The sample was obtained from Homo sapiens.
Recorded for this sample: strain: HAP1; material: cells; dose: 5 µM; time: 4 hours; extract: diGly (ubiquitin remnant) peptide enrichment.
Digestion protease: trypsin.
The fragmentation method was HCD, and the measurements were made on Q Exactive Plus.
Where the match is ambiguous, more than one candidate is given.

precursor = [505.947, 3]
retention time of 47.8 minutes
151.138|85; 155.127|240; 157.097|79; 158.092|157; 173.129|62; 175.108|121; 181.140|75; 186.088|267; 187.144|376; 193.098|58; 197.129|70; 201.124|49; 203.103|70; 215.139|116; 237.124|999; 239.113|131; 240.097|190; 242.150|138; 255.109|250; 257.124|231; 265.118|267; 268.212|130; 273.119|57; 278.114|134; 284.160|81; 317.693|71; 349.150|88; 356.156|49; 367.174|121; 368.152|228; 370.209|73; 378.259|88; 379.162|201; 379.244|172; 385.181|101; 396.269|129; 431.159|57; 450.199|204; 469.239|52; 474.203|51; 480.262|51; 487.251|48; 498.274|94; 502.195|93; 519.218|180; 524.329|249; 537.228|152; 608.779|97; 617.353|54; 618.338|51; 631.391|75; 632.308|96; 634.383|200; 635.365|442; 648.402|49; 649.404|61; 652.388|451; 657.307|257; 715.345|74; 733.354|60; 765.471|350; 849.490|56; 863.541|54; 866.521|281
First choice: TYNASITLQQQLK[Label:13C(6)15N(2)]
Confidence: 99%
Calculated mass: 1514.8184 Da
Share of listed intensity explained: 72%
Bond coverage: 11 of 12
Species: Homo sapiens
Matched peaks:
  237.124 a2
  652.388 y5
  635.365 y5-NH3
  187.144 internal-IT-CO
  765.471 y6
  866.521 y7
  186.088 internal-NA
  265.118 b2
  255.109 internal-NAS-H2O
  524.329 y4
  155.127 y1
  257.124 internal-QQ
  450.199 b4
  379.162 b3
  519.218 b5-H2O
  379.244 y3-NH3
  158.092 internal-NA-CO
  537.228 b5
  242.150 internal-LQ
  278.114 internal-YN
  268.212 y2
  396.269 y3
  215.139 internal-IT
  385.181 internal-QQQ
  632.308 b6-H2O
  378.259 y3-H2O
  349.150 internal-YNA
  370.209 internal-LQQ
  197.129 internal-IT-H2O
  173.129 internal-SI-CO
  733.354 b7-H2O
  273.119 internal-NAS
  849.490 y7-NH3
  617.353 y11-H2O++
  201.124 internal-SI